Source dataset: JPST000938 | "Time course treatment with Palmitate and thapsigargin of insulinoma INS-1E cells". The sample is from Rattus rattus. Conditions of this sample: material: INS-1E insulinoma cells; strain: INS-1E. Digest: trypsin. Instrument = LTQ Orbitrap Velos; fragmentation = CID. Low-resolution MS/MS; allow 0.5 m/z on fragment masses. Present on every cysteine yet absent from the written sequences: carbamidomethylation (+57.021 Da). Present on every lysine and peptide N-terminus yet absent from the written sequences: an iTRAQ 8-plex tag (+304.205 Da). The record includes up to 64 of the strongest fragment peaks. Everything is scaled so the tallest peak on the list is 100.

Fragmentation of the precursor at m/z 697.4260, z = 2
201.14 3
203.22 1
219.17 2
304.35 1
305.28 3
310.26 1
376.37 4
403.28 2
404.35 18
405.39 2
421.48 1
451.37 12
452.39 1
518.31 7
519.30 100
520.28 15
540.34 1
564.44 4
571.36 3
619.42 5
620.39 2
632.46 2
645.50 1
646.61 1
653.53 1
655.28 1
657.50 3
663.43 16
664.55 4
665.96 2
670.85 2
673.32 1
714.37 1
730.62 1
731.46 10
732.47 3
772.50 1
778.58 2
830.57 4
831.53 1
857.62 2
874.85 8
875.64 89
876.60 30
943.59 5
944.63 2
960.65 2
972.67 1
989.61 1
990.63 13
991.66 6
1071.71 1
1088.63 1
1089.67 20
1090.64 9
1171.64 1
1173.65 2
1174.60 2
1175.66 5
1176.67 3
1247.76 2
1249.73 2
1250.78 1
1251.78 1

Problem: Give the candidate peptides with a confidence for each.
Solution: VDPDVLK
Assignment confidence: 99%

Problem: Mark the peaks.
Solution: 376.37 is a1; 404.35 is b1; 405.39 is b1 13C; 451.37 is y1; 452.39 is y1 13C; 519.30 is b2; 520.28 is b2 13C; 564.44 is y2; 663.43 is y3; 664.55 is y3 13C; 731.46 is b4; 732.47 is b4 13C; 830.57 is b5; 831.53 is b5 13C; 857.62 is y5-H2O; 875.64 is y5; 876.60 is y5 13C; 943.59 is b6; 944.63 is b6 13C; 990.63 is y6; 991.66 is y6 13C

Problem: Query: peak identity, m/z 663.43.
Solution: That's y3 at m/z 663.43, in other words the last 3 residues (VLK), charge 1+.

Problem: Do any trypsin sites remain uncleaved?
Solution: None.